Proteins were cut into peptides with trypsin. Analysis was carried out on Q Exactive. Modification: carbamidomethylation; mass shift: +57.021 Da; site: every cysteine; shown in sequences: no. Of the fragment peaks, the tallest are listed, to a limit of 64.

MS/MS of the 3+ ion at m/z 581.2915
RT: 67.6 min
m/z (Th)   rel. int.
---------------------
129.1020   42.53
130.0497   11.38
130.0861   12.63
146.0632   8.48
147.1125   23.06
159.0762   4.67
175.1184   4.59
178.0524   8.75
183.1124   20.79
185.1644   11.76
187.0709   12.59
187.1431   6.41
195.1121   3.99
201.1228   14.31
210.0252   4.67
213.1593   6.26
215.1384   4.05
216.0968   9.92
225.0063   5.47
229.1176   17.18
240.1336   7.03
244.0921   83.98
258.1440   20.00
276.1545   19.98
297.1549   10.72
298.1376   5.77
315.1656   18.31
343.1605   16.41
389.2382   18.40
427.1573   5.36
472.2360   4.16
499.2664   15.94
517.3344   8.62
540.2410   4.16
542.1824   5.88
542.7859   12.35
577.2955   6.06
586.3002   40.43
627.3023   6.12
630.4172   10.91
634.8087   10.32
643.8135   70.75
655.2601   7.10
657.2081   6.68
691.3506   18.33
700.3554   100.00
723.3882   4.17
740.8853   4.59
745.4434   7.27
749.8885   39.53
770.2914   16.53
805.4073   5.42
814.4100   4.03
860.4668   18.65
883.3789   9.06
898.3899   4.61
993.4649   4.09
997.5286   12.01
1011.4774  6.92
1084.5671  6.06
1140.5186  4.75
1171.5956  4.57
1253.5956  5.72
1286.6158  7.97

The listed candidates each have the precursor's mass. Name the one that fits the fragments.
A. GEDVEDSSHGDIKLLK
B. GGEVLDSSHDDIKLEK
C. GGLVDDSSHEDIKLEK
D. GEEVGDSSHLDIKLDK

B. b and y ions matched in the spectrum: 3 for A, 20 for B, 7 for C and 2 for D.

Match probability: 99%
Peak identities:
700.3554 y12 2+
244.0921 b3
643.8135 y11 2+
129.1020 y1-H2O
586.3002 y10 2+
749.8885 y13 2+
147.1125 y1
258.1440 y2-H2O
276.1545 y2
860.4668 y7
389.2382 y3
691.3506 y12-H2O 2+
315.1656 a4
229.1176 int(EV)
343.1605 b4
499.2664 y8 2+
201.1228 int(EV-CO)
130.0861 y1-NH3
187.0709 int(GE)
542.7859 y9 2+
997.5286 y8
185.1644 int(VL-CO)
630.4172 y5
634.8087 y11-H2O 2+
216.0968 a3
517.3344 y4
1286.6158 y11
745.4434 y6
213.1593 int(VL)
1084.5671 y9
577.2955 y10-H2O 2+
805.4073 y14-H2O 2+
427.1573 int(DSSH)
159.0762 int(GE-CO)
740.8853 y13-H2O 2+
1171.5956 y10
472.2360 int(DDIK)
814.4100 y14 2+